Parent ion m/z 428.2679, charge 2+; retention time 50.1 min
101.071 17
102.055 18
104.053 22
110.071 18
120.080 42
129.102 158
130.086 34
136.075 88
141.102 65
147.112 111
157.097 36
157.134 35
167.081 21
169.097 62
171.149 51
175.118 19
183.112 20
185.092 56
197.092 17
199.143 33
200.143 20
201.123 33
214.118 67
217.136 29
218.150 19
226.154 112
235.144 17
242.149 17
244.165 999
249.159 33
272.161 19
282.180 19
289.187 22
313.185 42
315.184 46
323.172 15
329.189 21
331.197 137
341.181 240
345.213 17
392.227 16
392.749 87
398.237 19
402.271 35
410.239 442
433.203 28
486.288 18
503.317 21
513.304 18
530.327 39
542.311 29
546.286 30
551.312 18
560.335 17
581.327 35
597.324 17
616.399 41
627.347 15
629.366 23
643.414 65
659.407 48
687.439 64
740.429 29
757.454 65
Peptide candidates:
* APALATAIK (90%)
Mods: none | Theoretical neutral mass: 854.5226 Da | Precursor error: -1.5 ppm | Explained intensity: 16% | Measured neutral mass: 854.521 Da | Order taken from the database: A5-I8
Fragment assignments:
101.071 17 ?
102.055 18 ?
104.053 22 ?
110.071 18 ?
120.080 42 ?
129.102 158 y1-H2O
130.086 34 y1-NH3
136.075 88 ?
141.102 65 a2
147.112 111 y1
157.097 36 ?
157.134 35 ?
167.081 21 ?
169.097 62 b2
171.149 51 ?
175.118 19 ?
183.112 20 ?
185.092 56 ?
197.092 17 ?
199.143 33 ?
200.143 20 ?
201.123 33 ?
214.118 67 ?
217.136 29 ?
218.150 19 ?
226.154 112 ?
235.144 17 ?
242.149 17 ?
244.165 999 ?
249.159 33 ?
272.161 19 ?
282.180 19 ?
289.187 22 ?
313.185 42 ?
315.184 46 ?
323.172 15 ?
329.189 21 ?
331.197 137 ?
341.181 240 ?
345.213 17 ?
392.227 16 ?
392.749 87 y8++
398.237 19 ?
402.271 35 ?
410.239 442 ?
433.203 28 ?
486.288 18 y5-NH3
503.317 21 y5
513.304 18 ?
530.327 39 ?
542.311 29 ?
546.286 30 ?
551.312 18 ?
560.335 17 ?
581.327 35 ?
597.324 17 ?
616.399 41 y6
627.347 15 ?
629.366 23 ?
643.414 65 ?
659.407 48 ?
687.439 64 y7
740.429 29 ?
757.454 65 ?
Probable second peptide in the scan: VNIQLAAK [z=2] - 214.118 is b2 | 218.150 is y2 | 289.187 is y3 | 402.271 is y4 | 530.327 is y5 | 643.414 is y6 | 757.454 is y7

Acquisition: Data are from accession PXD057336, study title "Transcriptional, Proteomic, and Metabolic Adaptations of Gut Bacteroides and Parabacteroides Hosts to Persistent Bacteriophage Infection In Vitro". Protein cleavage by trypsin. MS2 spectra: HCD, acquired on Orbitrap Exploris 480.